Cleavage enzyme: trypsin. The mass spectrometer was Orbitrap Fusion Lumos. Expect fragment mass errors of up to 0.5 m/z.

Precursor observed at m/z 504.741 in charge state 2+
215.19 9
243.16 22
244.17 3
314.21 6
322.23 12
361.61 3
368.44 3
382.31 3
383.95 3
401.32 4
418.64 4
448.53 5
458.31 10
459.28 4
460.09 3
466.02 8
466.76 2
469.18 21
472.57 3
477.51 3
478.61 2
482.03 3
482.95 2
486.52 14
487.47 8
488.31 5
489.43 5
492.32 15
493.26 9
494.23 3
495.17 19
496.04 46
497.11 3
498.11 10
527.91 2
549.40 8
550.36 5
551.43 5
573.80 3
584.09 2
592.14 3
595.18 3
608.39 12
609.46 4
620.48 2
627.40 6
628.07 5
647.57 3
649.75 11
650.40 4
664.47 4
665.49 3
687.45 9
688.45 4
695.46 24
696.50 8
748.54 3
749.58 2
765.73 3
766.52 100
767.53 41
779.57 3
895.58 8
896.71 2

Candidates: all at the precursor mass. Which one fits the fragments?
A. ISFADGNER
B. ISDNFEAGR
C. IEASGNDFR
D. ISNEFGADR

It is C, IEASGNDFR.

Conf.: secure, 99%
Marked peaks: 766.52: y7+ | 496.04: prec-H2O++ | 767.53: y7+ 13C | 695.46: y6+ | 243.16: b2+ | 608.39: y5+ | 322.23: y2+ | 458.31: b5+ | 215.19: a2+ | 687.45: b7+ | 696.50: y6+ 13C | 895.58: y8+ | 314.21: b3+ | 609.46: y5+ 13C | 688.45: b7+ 13C | 459.28: b5+ 13C | 401.32: b4+ | 748.54: y7-H2O+ | 896.71: y8+ 13C